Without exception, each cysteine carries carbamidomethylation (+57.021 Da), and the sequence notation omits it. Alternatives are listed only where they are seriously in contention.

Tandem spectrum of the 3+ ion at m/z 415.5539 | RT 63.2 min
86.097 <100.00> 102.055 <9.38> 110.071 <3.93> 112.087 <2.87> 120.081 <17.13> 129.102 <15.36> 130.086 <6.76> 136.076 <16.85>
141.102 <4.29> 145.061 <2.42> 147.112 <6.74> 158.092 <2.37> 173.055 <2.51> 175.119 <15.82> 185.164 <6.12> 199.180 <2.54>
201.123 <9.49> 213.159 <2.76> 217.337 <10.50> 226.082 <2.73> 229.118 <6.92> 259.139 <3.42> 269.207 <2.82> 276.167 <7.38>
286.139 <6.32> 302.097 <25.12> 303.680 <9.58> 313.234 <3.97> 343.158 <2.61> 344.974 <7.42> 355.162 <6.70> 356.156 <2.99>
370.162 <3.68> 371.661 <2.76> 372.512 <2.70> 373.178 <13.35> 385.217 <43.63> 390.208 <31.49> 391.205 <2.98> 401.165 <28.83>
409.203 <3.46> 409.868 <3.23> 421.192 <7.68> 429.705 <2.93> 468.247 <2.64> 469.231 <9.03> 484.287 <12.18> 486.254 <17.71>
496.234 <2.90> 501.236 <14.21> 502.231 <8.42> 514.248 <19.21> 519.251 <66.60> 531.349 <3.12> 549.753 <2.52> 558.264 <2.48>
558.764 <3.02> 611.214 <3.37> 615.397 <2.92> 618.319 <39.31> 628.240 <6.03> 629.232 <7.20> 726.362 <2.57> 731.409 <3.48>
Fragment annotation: y1 +R at 175.12, y2 +T at 276.17, y3 +N at 390.21, y4 +E at 519.25, y5 +V at 618.32, y6 +L at 731.41, b2 +N(+0.98)G at 173.06, b3 +E at 302.10, b4 +V at 401.17, b5 +L at 514.25, y1-NH3 at 158.09, y2-NH3 at 259.14, y3-NH3 at 373.18, y4-H2O at 501.24, b5-H2O at 496.23, a2 at 145.06, a5 at 486.25, int VL-CO at 185.16, int EV-CO at 201.12, int VL at 213.16, int EV at 229.12, int GEV at 286.14, int VEN at 343.16, L/I immonium at 86.10, E immonium at 102.06, R-NH3 immonium at 112.09
Proposed sequence: N(+0.98)GEVLLVENTR - confident
Modifications: deamidation on N1
Molecular formula: C52H89N15O20
Intensity explained: 63%
Bond coverage: 9 of 10
Protein's organism: Streptococcus mutans
Neutral mass: 1243.640 Da
Residues the ladder does not order: N1-G2

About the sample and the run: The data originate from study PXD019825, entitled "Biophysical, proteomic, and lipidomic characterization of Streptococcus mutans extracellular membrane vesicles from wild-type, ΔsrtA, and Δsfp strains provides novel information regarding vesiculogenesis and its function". Biological source: Streptococcus mutans serotype C. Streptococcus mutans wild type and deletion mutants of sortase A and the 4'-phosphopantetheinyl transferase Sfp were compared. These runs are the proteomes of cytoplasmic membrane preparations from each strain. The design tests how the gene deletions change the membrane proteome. Sample details: material: cytoplasmic membrane; medium: Terleckyj defined medium; genotype: wild type. The proteins were cleaved with trypsin. Measured on Q Exactive HF.